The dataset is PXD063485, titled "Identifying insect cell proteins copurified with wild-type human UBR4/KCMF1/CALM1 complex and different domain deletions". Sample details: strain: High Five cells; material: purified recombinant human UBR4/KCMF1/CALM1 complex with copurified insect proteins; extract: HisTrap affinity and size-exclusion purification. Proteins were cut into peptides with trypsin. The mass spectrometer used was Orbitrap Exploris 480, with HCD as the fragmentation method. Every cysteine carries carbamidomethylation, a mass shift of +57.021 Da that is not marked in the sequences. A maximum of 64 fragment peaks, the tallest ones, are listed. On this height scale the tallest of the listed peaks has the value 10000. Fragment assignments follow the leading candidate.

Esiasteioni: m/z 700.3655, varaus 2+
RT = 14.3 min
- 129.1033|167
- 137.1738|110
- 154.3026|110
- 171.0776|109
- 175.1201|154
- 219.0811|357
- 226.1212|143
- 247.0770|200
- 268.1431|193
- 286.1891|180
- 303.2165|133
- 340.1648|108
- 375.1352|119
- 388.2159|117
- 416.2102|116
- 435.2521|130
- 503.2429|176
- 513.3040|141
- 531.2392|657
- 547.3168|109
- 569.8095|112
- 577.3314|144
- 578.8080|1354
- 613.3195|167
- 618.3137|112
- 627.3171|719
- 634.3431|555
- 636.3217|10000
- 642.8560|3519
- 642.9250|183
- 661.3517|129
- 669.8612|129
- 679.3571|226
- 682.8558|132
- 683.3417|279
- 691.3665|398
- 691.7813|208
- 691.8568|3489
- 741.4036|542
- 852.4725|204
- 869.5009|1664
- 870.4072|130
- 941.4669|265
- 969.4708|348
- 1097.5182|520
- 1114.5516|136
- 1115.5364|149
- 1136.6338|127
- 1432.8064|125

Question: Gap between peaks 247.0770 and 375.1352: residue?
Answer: A difference of 128.0582 is observed; it matches glutamine (Q), residue mass 128.0586.

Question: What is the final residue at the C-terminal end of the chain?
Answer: K, that is, lysine.

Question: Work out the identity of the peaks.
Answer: 303.22 [y2]; 869.50 [y7]; 435.25 [y7^2]; 513.30 [y8^2]; 577.33 [y9^2]; 642.86 [y10^2]; 247.08 [b2]; 375.14 [b3]; 531.24 [b4]; 870.41 [b7]; 969.47 [b8]; 1097.52 [b9]; 627.32 [b10^2]; 129.10 [y1-18]; 286.19 [y2-17]; 852.47 [y7-17]; 1136.63 [y9-17]; 634.34 [y10-17^2]; 618.31 [b10-18^2]; 219.08 [a2]; 503.24 [a4]; 941.47 [a8]; 691.37 [prec-18^2]; 691.86 [prec-17^2]; 226.12 [int. PQ]; 340.16 [int. PQN]; 416.21 [int. MQR]

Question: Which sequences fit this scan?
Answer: DMQRPQNVQRK
Conf.: firm

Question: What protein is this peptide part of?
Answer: 40S ribosomal protein S26 (LOC113503792, A0A7E5WLS0), residues 140 to 150.

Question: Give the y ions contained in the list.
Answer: y2, y7, y8, y9 and y10.